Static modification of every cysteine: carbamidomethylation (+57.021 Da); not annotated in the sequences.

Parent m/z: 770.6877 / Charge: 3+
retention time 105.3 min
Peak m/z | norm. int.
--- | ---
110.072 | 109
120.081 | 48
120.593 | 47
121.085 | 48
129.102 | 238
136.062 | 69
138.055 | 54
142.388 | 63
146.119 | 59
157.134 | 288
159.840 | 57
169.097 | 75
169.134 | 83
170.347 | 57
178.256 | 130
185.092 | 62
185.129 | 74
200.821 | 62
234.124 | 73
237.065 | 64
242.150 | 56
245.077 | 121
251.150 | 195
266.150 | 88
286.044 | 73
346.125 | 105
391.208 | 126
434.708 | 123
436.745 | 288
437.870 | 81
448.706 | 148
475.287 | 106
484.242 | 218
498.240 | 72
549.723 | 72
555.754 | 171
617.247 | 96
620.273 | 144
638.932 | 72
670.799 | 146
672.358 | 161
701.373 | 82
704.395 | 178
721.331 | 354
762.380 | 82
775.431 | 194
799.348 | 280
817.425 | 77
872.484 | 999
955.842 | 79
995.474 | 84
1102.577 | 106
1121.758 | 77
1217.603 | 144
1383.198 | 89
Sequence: LHS[Phospho]AQLS[Phospho]PVDETPATQSQLK
Confidence in the match: almost certain
Modifications: phosphorylation on S3 and phosphorylation on S7
Calculated mass: 2309.0342 Da
Mass error: +3.1 ppm
Bond coverage: 8 of 19
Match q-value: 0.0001
Protein match: Centromere protein U (Cenpu, Q8C4M7)
Organism: Mus musculus
Measured neutral mass: 2309.041 Da
Residues whose order the peaks leave open: L1-H2, S3-Q5, L6-V9, E11-T12, T15-Q16, S17-K20
Matched peaks:
m/z 110.072: immonium H
m/z 129.102: y1-H2O
m/z 169.097: internal PA
m/z 242.150: internal QL
m/z 245.077: internal DE
m/z 251.150: b2
m/z 346.125: internal DET
m/z 391.208: b4-H3PO4
m/z 436.745: y8^2
m/z 448.706: b8-H3PO4^2
m/z 475.287: y4
m/z 498.240: b9-H3PO4^2
m/z 555.754: b10-H3PO4^2
m/z 617.247: b5
m/z 620.273: b11-H3PO4^2
m/z 670.799: b12-H3PO4^2
m/z 704.395: y6
m/z 775.431: y7
m/z 799.348: b7-H3PO4
m/z 872.484: y8
m/z 995.474: b9-H3PO4
m/z 1102.577: y10
m/z 1217.603: y11

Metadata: Source organism: Mus musculus. Primary cerebellar neural progenitor cells, trypsin digestion, phosphopeptide analysis; nano-LC (EASY-nLC 1200, PepMap C18, 260 min gradient) on Orbitrap Fusion Lumos, data-dependent HCD MS/MS, label-free; PEAKS Studio 8.5. Digestion was done with trypsin.